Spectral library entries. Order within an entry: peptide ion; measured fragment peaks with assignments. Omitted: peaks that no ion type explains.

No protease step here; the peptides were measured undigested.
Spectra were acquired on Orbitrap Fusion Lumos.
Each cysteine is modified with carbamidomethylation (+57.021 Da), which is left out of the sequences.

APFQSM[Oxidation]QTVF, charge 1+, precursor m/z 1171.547
101.0704; 95 = Q immonium
120.0804; 234 = F immonium
141.1018; 254 = a(2)
169.0967; 344 = b(2)
316.1640; 380 = b(3)
345.1204; 76 = int(QSM[Oxidation]-18)
359.1360; 130 = int(M[Oxidation]QT-18)
363.1315; 380 = int(QSM[Oxidation])
363.1624; 77 = int(FQS)
373.1854; 1000 = int(PFQ)
377.1478; 88 = int(M[Oxidation]QT)
416.2274; 153 = a(4)
444.2216; 676 = b(4)
460.2170; 258 = int(PFQS)
464.1784; 145 = int(SM[Oxidation]QT)
476.2490; 67 = y(4)-18
503.2606; 120 = a(5)
513.2455; 188 = b(5)-18
514.2283; 60 = b(5)-17
531.2532; 333 = b(5)
607.2516; 133 = int(PFQSM[Oxidation])
614.2923; 220 = b(6)-64
660.2783; 161 = b(6)-18
678.2888; 199 = b(6)
735.3092; 115 = int(PFQSM[Oxidation]Q)
742.3505; 152 = b(7)-64
778.3572; 68 = a(7)
806.3493; 181 = b(7)
843.3970; 145 = b(8)-64
889.3839; 234 = b(8)-18
907.3970; 96 = b(8)
942.4688; 75 = b(9)-64
Confidence in the match: 0.99

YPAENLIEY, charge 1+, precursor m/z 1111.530
136.0755; 252 = Y immonium
233.1278; 261 = a(2)
261.1226; 337 = b(2)
293.1123; 71 = y(2)-18
298.1388; 715 = int(PAE)
315.1290; 146 = int(AEN)
332.1595; 264 = b(3)
339.1649; 85 = int(ENL-18)
341.2170; 137 = int(NLI)
357.1757; 217 = int(ENL)
412.1812; 702 = int(PAEN)
428.2121; 116 = int(AENL)
433.2064; 134 = a(4)
443.1910; 30 = b(4)-18
461.2016; 332 = b(4)
470.2584; 73 = int(ENLI)
525.2655; 845 = int(PAENL)
547.2496; 161 = a(5)
557.2332; 46 = b(5)-18
558.2180; 358 = b(5)-17
575.2443; 464 = b(5)
638.3501; 131 = int(PAENLI)
660.3334; 1000 = a(6)
670.3176; 60 = b(6)-18
671.3019; 204 = b(6)-17
688.3280; 492 = b(6)
773.4182; 157 = a(7)
784.3848; 62 = b(7)-17
801.4105; 90 = b(7)
930.4521; 48 = b(8)
948.4554; 30 = y(8)
Confidence in the match: 0.99

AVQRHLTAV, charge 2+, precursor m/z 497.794
101.0706; 33 = Q immonium
110.0709; 47 = H immonium
118.0859; 39 = y(1)
143.1175; 290 = a(2)
171.1123; 99 = b(2)
189.1230; 87 = y(2)
290.1703; 47 = y(3)
455.2705; 93 = b(4)
462.2737; 38 = y(8)^2+
564.3325; 108 = a(5)
592.3284; 767 = b(5)
677.4170; 369 = a(6)
696.4121; 47 = y(6)
705.4131; 662 = b(6)
778.4639; 127 = a(7)
788.4475; 698 = b(7)-18
806.4617; 858 = b(7)
824.4709; 500 = y(7)
859.4860; 341 = b(8)-18
877.5012; 489 = b(8)
994.5732; 1000 = prec
Confidence in the match: 0.99

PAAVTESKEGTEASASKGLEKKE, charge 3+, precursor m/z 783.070
169.0970; 16 = b(2)
240.1330; 30 = b(3)
276.1540; 14 = y(2)
311.2070; 13 = a(4)
339.2010; 19 = b(4)
1076.5990; 10 = y(10)
1147.6270; 11 = y(11)
1563.7750; 13 = y(15)
1691.8680; 12 = y(16)
1778.9041; 39 = y(17)
1907.9449; 29 = y(18)
1943.9480; 24 = b(20)
2008.9940; 162 = y(19)
2072.0381; 49 = b(21)
2108.0640; 71 = y(20)
2179.0991; 173 = y(21)
2200.1350; 92 = b(22)
2250.1321; 83 = y(22)
2347.1870; 1000 = prec
Confidence in the match: 0.99

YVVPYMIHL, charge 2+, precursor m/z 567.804
110.0713; 74 = H immonium
132.1018; 148 = y(1)
136.0755; 506 = Y immonium
235.1434; 558 = a(2)
245.1304; 44 = b(2)-18
251.1499; 35 = y(2)-18
263.1383; 550 = b(2)
269.1601; 310 = y(2)
362.2064; 35 = b(3)
382.1885; 26 = int(MIH)
382.2432; 77 = y(3)
392.1627; 102 = int(PYM)
436.7371; 23 = y(7)^2+
505.2466; 63 = int(PYMI)
513.2838; 50 = y(4)
642.3044; 141 = int(PYMIH)
676.3467; 57 = y(5)
773.3994; 1000 = y(6)
872.4695; 259 = y(7)
Confidence in the match: 0.99

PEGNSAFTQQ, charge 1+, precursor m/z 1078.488
120.0799; 170 = F immonium
199.1063; 252 = a(2)
227.1018; 634 = b(2)
273.1179; 158 = int(NSA)
284.1232; 484 = b(3)
370.1697; 237 = a(4)
398.1656; 1000 = b(4)
407.1908; 314 = int(SAFT)
467.1864; 286 = b(5)-18
468.1705; 162 = b(5)-17
485.1977; 535 = b(5)
528.2429; 174 = a(6)
538.2228; 459 = b(6)-18
539.2068; 246 = b(6)-17
556.2333; 466 = b(6)
685.2928; 132 = b(7)-18
787.3163; 227 = b(8)-17
804.3474; 551 = b(8)
Confidence in the match: 0.90